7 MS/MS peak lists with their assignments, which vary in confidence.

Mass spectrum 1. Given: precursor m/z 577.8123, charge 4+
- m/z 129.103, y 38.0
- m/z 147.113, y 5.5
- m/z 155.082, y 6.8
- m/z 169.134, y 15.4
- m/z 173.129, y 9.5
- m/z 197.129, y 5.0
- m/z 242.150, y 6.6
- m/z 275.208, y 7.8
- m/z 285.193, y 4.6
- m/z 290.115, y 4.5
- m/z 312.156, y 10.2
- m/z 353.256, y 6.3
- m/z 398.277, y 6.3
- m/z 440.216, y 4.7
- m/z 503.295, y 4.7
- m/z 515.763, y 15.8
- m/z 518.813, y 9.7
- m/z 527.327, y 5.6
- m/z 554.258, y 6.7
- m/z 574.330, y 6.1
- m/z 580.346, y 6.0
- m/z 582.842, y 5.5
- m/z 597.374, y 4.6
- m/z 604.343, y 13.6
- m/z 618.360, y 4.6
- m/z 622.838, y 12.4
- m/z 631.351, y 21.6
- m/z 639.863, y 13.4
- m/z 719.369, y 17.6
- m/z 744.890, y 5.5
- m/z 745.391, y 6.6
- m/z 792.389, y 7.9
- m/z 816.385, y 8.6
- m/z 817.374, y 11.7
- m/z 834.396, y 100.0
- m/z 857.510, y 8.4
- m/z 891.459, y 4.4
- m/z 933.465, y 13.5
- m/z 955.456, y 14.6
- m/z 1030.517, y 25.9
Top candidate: none found

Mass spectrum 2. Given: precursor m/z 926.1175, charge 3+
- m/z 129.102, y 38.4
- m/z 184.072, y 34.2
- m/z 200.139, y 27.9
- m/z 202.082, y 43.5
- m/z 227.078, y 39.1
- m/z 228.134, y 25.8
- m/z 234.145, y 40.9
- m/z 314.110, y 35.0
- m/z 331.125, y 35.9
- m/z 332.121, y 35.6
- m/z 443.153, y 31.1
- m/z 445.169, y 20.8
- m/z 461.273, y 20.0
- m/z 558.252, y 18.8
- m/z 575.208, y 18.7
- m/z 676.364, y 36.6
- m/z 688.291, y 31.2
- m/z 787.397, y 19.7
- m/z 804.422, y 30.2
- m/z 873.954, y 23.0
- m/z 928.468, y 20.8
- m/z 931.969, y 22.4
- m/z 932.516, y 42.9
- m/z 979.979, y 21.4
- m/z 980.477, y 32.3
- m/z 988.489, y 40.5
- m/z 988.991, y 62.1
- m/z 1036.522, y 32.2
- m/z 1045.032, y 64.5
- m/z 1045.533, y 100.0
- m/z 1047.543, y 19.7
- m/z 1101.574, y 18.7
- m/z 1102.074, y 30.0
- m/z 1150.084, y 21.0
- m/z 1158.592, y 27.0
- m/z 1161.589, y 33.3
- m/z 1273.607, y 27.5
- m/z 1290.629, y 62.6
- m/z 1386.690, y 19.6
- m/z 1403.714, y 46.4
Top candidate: (+42.01)-SN(+0.98)SENILNDSQKIENDKQNTNLSK, 95%
Calculated mass: 2775.3159 Da; Backbone bonds with an ion: 14 of 23; Residues the ladder does not order: S1-E4, N8-D9, S10-K12, N19-T20, N21-L22, S23-K24
Fragment ions:
129.102: y1-H2O
200.139: internal NI-CO
228.134: internal NI
234.145: y2
331.125: internal SEN
445.169: internal NDSQ
461.273: y4
676.364: y6
787.397: y7-NH3
804.422: y7
873.954: y15++
932.516: y8
979.979: y17-NH3++
980.477: y17-NH3++ isotope
988.489: y17++
988.991: y17++ isotope
1036.522: y18-NH3++
1045.032: y18++
1045.533: y18++ isotope
1047.543: y9
1101.574: y19++
1102.074: y19++ isotope
1150.084: y20-NH3++
1158.592: y20++
1161.589: y10
1273.607: y11-NH3
1290.629: y11
1386.690: y12-NH3
1403.714: y12

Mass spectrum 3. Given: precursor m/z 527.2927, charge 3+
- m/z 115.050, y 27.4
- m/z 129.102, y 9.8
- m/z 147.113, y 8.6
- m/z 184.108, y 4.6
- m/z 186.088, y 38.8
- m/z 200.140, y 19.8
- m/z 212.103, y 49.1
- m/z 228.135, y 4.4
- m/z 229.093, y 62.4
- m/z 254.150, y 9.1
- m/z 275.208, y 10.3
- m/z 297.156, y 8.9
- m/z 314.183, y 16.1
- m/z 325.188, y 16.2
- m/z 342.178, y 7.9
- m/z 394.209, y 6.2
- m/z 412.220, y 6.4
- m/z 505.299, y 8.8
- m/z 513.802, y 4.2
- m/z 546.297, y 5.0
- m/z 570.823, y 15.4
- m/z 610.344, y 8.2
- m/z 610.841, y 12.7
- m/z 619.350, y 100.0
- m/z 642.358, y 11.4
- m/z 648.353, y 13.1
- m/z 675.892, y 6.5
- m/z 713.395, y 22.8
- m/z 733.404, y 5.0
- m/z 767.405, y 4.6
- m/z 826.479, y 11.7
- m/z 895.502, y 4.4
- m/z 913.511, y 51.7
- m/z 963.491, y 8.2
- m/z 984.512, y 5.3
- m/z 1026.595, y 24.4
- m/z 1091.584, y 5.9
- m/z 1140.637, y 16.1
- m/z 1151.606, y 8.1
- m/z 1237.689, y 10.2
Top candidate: none found

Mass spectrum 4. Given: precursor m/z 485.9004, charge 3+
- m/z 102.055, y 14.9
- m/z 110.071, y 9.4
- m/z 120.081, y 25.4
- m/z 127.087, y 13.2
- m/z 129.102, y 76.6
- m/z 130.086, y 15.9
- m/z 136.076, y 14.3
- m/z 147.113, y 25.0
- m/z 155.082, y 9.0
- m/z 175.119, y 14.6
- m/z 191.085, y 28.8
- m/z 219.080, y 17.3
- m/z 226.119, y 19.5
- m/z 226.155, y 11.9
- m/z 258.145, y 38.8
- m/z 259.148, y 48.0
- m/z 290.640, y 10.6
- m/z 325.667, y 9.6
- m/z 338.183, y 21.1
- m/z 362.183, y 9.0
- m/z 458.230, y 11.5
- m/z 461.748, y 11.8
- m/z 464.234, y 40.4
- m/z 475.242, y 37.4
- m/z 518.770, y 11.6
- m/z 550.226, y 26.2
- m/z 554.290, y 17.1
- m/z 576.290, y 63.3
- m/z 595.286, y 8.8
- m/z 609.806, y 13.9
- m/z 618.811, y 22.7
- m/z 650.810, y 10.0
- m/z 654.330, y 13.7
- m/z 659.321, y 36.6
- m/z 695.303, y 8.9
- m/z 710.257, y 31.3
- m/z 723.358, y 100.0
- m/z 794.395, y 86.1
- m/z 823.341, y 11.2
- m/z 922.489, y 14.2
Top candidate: M(+15.99)AEANKAFTHYR selected as M+1, 99%
Calculated mass: 1453.6772 Da; Backbone bonds with an ion: 11 of 11; Residues the ladder does not order: none
Fragment ions:
102.055: imm E
110.071: imm H
120.081: imm F
136.076: imm Y
155.082: b2-CH4SO
175.119: y1
191.085: a2
219.080: b2
338.183: y2
362.183: y5++
461.748: y7++
464.234: precursor-CH4SO+++
475.242: y3
518.770: y8++
554.290: y9++
576.290: y4
609.806: y10-H2O++
618.811: y10++
654.330: y11++
723.358: y5
794.395: y6
922.489: y7

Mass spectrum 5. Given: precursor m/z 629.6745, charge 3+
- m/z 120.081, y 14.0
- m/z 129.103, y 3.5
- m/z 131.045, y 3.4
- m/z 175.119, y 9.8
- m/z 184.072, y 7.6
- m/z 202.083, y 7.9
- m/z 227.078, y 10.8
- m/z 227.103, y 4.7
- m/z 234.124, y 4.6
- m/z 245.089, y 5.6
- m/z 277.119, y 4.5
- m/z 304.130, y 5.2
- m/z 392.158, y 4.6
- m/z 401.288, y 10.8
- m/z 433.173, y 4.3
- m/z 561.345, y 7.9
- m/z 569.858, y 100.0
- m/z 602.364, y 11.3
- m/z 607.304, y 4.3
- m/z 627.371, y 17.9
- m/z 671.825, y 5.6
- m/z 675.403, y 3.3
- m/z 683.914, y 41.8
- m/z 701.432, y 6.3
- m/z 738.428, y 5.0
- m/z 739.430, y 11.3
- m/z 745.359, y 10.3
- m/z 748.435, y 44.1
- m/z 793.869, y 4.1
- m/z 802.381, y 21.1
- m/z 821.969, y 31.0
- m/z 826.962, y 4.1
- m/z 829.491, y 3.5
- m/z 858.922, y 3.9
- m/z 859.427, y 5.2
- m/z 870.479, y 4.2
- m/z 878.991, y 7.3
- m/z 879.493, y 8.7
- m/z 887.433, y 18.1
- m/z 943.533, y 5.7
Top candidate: (+42.01)-SN(+0.98)FELDPIKRQDILR, 45%; else (+42.01)-SNFELDPIKRQDILR selected as M+1, 40%
Deamidation and a 13C precursor both add about 1 Da.
Fragment ions under the best match:
120.081: imm F
175.119: y1
277.119: internal FE
401.288: y3
561.345: y9-NH3++
569.858: y9++
627.371: y10++
675.403: y11-NH3++
683.914: y11++
738.428: internal PIKRQD
739.430: y12-H2O++
748.435: y12++
821.969: y13++
870.479: y14-H2O++

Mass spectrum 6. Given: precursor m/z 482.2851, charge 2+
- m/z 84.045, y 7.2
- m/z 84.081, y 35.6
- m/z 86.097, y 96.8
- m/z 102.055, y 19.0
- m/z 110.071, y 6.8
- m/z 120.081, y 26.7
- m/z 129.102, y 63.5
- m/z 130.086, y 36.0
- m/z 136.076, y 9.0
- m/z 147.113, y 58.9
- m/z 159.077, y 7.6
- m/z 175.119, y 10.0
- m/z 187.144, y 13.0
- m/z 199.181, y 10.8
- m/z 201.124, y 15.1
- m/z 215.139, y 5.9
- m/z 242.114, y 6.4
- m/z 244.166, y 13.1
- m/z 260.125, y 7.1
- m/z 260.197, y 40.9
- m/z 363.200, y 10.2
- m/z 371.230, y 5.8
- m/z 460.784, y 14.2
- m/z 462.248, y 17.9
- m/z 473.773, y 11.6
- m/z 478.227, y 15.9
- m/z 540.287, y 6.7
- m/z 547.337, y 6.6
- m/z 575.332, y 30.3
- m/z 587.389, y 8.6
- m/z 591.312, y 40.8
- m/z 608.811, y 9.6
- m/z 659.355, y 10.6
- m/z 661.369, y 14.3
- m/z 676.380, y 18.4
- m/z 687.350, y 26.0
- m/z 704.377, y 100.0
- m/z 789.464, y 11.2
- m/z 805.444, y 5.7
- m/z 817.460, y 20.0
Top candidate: unidentified

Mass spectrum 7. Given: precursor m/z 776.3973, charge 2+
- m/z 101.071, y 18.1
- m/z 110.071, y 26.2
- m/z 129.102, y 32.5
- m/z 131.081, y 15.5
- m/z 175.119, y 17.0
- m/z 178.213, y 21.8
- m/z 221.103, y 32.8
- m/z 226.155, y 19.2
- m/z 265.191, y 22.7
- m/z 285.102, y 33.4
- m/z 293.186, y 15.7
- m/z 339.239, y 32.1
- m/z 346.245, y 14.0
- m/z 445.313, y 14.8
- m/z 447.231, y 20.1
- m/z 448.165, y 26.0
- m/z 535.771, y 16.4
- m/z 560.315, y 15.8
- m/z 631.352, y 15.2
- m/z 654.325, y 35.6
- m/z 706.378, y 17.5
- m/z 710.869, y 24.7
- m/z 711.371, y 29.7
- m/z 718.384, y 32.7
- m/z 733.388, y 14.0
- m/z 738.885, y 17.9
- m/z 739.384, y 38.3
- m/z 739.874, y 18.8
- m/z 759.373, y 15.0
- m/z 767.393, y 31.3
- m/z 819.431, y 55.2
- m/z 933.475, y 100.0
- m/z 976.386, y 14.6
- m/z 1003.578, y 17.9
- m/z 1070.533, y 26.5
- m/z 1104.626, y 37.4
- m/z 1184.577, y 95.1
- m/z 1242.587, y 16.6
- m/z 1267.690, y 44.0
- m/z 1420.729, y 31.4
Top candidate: unknown

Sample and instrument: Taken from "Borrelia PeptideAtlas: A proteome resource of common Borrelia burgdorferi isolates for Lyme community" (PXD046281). Taxon: Borreliella burgdorferi.